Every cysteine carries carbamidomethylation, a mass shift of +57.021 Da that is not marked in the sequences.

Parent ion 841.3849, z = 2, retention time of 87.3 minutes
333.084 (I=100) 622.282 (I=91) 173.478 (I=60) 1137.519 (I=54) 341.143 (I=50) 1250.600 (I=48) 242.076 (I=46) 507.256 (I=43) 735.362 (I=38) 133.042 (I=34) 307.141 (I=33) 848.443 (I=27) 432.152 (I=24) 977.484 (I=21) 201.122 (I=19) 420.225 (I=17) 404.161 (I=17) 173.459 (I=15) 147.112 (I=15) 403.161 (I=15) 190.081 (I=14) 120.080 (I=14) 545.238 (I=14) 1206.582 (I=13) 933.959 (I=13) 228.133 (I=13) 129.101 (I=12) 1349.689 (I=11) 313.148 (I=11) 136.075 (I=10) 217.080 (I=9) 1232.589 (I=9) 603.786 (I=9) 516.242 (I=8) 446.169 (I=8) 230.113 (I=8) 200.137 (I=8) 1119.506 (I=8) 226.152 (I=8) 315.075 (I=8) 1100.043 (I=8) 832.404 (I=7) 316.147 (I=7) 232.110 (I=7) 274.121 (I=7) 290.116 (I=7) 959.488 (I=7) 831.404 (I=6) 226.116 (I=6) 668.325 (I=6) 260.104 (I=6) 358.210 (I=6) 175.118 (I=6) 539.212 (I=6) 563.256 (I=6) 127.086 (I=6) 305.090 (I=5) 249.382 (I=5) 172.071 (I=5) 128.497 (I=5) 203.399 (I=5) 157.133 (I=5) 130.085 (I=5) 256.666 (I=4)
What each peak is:
- y1-18, 129.101
- y1-17, 130.085
- imm. C(cam), 133.042
- y1, 147.112
- internal-SL, 201.122
- internal-CV-28, 232.110
- internal-CV, 260.104
- internal-LC, 274.121
- y2-17, 290.116
- a3, 305.090
- y2, 307.141
- b3-18, 315.075
- internal-IN(+0.98)S, 316.147
- b3, 333.084
- internal-LCE, 403.161
- y3, 420.225
- b4, 432.152
- y4, 507.256
- internal-LCEL, 516.242
- b5, 545.238
- y5, 622.282
- y6, 735.362
- y7, 848.443
- y8-18, 959.488
- y8, 977.484
- y9-18, 1119.506
- y9, 1137.519
- y10-18, 1232.589
- y10, 1250.600
First choice: DGCVLCELIN(+0.98)SLCK
Estimated confidence: almost certain, 99%
Formula: C68H116N18O25S3; Monoisotopic mass: 1680.7521 Da; Share of listed intensity explained: 62%; Observed mass: 1680.755 Da; Residues the ladder does not order: D1-C3

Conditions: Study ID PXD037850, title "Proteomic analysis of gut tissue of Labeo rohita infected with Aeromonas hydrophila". The material is from Labeo rohita. The sample: material: intestine tissue; treatment: vehicle (PBS injection); time: 48 hours post infection. Enzyme: trypsin. Instrument: Orbitrap Fusion, HCD.